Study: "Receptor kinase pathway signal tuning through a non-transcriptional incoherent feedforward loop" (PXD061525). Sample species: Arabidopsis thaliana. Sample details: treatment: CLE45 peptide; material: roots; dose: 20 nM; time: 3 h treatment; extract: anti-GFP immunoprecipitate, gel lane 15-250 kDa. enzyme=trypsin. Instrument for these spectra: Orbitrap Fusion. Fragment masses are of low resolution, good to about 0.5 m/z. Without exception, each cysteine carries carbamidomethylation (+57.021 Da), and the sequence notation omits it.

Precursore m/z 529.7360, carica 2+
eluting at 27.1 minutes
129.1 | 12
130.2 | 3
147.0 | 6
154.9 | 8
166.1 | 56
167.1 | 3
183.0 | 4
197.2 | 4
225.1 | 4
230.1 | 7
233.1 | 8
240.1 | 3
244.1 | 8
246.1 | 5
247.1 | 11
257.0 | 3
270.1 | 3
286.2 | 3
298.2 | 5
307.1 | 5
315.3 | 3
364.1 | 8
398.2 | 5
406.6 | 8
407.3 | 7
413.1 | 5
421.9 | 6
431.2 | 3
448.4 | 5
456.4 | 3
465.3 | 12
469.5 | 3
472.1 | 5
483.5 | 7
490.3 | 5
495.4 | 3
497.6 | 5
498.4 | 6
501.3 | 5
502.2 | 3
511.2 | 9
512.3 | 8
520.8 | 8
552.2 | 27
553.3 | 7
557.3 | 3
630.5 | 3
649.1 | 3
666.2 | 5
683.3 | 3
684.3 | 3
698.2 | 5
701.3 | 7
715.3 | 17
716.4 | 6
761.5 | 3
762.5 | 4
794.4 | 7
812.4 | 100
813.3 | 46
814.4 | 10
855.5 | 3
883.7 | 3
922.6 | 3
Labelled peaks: 147.0: y1 +K | 307.1: y2 +C | 364.1: y3 +G | 465.3: y4 +T | 552.2: y5 +S | 715.3: y6 +Y | 812.4: y7 +P | 247.1: b2 +VM[Oxidation] | 129.1: y1-H2O | 794.4: y7-H2O | 553.3: y5 isotope | 716.4: y6 isotope | 813.3: y7 isotope
Suggested sequence: VM[Oxidation]PYSTGCK [0.99]
Error: +0.2 ppm
Backbone bonds with an ion: 7 of 8
Observed mass: 1057.457 Da
Stretches of unproven order: V1-M2